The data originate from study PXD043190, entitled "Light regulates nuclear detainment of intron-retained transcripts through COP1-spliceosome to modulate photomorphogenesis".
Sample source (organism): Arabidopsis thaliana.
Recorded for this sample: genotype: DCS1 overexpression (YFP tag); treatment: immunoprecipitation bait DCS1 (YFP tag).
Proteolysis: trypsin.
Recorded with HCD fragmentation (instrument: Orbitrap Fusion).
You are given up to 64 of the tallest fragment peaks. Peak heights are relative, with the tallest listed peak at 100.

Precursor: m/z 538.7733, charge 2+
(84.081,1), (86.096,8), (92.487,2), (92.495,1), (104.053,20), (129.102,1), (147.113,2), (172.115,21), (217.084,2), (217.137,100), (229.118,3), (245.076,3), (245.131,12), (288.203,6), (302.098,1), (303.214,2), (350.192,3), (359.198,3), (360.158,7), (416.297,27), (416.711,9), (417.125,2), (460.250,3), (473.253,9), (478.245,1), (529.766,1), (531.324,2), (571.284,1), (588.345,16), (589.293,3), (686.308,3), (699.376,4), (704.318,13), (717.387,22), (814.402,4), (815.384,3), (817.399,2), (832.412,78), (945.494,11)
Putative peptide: MIDEGDLRK [0.99]
PTMs: none
Molecular formula: C44H77N13O16S
Theoretical neutral mass: 1075.5332 Da
Precursor mass error: -1.1 ppm
Matched intensity: 86%
Organism: Arabidopsis thaliana
Peak identities: 84.08 immonium K-NH3 | 86.10 immonium L/I | 104.05 immonium M | 129.10 y1-H2O | 147.11 y1 | 217.14 a2 | 229.12 ID internal | 245.08 DE internal | 245.13 b2 | 302.10 DEG internal | 303.21 y2 | 350.19 y6-H2O^2 | 359.20 y6^2 | 360.16 b3 | 416.30 y3 | 416.71 y7^2 | 417.13 DEGD internal | 473.25 y8^2 | 529.77 precursor-H2O^2 | 531.32 y4 | 588.35 y5 | 699.38 y6-H2O | 717.39 y6 | 814.40 y7-H2O | 815.38 y7-NH3 | 832.41 y7 | 945.49 y8